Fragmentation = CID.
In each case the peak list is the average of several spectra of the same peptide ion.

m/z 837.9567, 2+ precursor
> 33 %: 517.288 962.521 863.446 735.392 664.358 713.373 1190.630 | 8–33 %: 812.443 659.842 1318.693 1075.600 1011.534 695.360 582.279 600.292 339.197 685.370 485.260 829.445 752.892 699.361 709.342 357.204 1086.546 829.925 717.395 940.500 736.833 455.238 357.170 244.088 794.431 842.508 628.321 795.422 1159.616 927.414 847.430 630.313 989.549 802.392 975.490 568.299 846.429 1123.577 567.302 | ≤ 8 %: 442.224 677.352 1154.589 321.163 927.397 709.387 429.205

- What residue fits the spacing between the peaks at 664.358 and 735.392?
  The difference is 71.034, which corresponds to alanine (A), residue mass 71.037.

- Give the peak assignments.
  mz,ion
517.288,y(5)+
664.358,y(6)+
735.392,y(7)+
863.446,y(8)+
962.521,y(9)+
1075.600,y(10)+
1190.630,y(11)+
1318.693,y(12)+
659.842,y(12)++
709.387,y(13)++
752.892,y(14)++
357.204,b(4)+
485.260,b(5)+
600.292,b(6)+
713.373,b(7)+
812.443,b(8)+
940.500,b(9)+
1011.534,b(10)+
717.395,y(7)-H2O+
846.429,y(8)-NH3+
339.197,b(4)-H2O+
582.279,b(6)-H2O+
695.360,b(7)-H2O+
794.431,b(8)-H2O+
795.422,b(8)-NH3+
685.370,a(7)+
829.445,parent-NH3++
244.088,int. QD
357.170,int. QDI
847.430,y(8)-NH3+ iso1

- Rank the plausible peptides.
  * GLSVQDIVQAFPVSSK (0.99)

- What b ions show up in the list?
  b4, b5, b6, b7, b8, b9 and b10.

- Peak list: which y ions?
  y5, y6, y7, y8, y9, y10, y11, y12, y13 and y14.

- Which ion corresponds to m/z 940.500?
  The peak at m/z 940.500 is b(9)+: the first 9 residues (GLSVQDIVQ), charge 1+.